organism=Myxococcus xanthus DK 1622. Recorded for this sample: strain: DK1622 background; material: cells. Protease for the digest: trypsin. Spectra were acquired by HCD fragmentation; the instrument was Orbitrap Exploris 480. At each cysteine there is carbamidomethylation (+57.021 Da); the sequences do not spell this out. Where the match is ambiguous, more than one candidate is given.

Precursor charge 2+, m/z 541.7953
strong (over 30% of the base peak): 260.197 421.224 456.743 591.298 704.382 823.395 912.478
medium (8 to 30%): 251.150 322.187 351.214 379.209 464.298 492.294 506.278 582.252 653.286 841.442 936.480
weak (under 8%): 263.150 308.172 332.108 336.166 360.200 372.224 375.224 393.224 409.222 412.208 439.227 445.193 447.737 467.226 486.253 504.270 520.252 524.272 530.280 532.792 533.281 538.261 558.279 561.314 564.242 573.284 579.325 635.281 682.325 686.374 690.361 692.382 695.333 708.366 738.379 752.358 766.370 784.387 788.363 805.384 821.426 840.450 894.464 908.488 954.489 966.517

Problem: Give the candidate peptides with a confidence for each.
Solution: AVAHLSEDLK (prob. 0.99)

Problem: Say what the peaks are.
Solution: 251.150 -> int(HL), 260.197 -> y2, 308.172 -> int(VAH), 322.187 -> int(AHL), 332.108 -> int(SED), 351.214 -> a4, 375.224 -> y3, 379.209 -> b4, 409.222 -> int(AHLS), 421.224 -> y7^2, 445.193 -> int(LSED), 447.737 -> y8-H2O^2, 456.743 -> y8^2, 464.298 -> a5, 467.226 -> int(HLSE), 486.253 -> y4-H2O, 492.294 -> b5, 504.270 -> y4, 506.278 -> y9^2, 532.792 -> precursor-H2O^2, 533.281 -> precursor-NH3^2, 561.314 -> b6-H2O, 573.284 -> y5-H2O, 579.325 -> b6, 591.298 -> y5, 686.374 -> y6-H2O, 690.361 -> b7-H2O, 704.382 -> y6, 708.366 -> b7, 805.384 -> b8-H2O, 823.395 -> b8, 841.442 -> y7, 894.464 -> y8-H2O, 908.488 -> a9, 912.478 -> y8, 936.480 -> b9

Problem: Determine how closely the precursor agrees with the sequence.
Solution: The deviation from the calculated m/z of 541.7957 is -0.7 ppm.